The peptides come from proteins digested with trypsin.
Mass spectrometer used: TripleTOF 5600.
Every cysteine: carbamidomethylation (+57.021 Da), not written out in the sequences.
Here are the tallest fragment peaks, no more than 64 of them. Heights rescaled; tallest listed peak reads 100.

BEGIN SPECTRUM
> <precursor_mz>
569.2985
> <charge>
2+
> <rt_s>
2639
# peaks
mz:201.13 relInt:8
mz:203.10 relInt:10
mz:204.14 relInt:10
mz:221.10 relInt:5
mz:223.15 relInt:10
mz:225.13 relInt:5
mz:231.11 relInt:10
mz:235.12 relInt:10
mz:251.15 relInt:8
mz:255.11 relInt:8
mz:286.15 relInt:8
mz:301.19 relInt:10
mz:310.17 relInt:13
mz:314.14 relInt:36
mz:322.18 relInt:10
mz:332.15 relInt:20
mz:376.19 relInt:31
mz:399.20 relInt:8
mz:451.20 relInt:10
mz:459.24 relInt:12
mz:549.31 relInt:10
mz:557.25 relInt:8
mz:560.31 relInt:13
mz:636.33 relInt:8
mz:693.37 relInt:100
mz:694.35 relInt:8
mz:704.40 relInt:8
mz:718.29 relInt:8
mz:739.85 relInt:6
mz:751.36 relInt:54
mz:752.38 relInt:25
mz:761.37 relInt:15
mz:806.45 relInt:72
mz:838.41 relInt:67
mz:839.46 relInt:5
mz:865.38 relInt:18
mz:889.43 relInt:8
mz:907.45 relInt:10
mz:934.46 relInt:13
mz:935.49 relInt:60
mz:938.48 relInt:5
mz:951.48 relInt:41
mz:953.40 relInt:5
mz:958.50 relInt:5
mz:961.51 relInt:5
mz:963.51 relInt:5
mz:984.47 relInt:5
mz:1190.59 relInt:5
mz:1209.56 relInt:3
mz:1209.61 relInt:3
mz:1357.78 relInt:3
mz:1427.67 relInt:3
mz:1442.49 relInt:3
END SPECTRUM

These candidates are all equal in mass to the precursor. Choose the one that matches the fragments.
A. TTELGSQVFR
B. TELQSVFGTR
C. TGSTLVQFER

Candidate A.

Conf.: high
Peak annotations:
203.10: b2
310.17: y5-NH3 2+
322.18: y2
332.15: b3
459.24: y8-H2O 2+
549.31: y4
693.37: y6
806.45: y7
935.49: y8